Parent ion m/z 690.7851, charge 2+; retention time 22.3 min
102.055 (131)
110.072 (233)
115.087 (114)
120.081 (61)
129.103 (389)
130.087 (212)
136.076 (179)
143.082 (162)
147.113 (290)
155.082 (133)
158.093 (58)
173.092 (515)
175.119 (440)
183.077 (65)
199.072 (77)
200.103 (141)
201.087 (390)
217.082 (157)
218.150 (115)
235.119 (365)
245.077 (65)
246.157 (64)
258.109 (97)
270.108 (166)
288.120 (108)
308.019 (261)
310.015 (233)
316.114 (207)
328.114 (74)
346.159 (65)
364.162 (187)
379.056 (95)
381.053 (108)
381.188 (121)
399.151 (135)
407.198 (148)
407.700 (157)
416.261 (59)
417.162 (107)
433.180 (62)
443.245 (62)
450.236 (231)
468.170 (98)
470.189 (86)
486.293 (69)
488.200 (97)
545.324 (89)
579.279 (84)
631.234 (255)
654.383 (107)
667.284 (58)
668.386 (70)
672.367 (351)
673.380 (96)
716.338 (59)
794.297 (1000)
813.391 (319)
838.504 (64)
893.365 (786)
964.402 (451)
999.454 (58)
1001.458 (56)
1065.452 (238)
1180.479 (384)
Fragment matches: 102.06 E immonium; 136.08 Y immonium; 158.09 y1-NH3; 173.09 a2; 175.12 y1; 183.08 b2-H2O; 199.07 internal DT-H2O; 201.09 b2; 217.08 internal DT; 245.08 internal ED; 246.16 y2; 288.12 a3; 316.11 b3; 399.15 b4-H2O; 417.16 b4; 468.17 y3; 470.19 b5-H2O; 488.20 b5; 631.23 y4; 794.30 y5; 893.37 y6; 964.40 y7; 1065.45 y8; 1180.48 y9
Assignment: AEDTAVYYC(+119.00)AR
Confidence in the match: strong
Other possibilities: none close
PTMs: cysteinylation on C9 | Molecular formula: C57H85N15O21S2 | Explained intensity: 51% | Bonds covered: 9 of 10 | Measured neutral mass: 1379.556 Da

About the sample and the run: Species listed for the study: Homo sapiens and Mycobacterium tuberculosis H37Rv. Conditions of this sample: material: exhaled breath condensate; extract: total protein, trypsin digest. Proteins were digested with trypsin. The spectra were recorded on Q Exactive HF-X.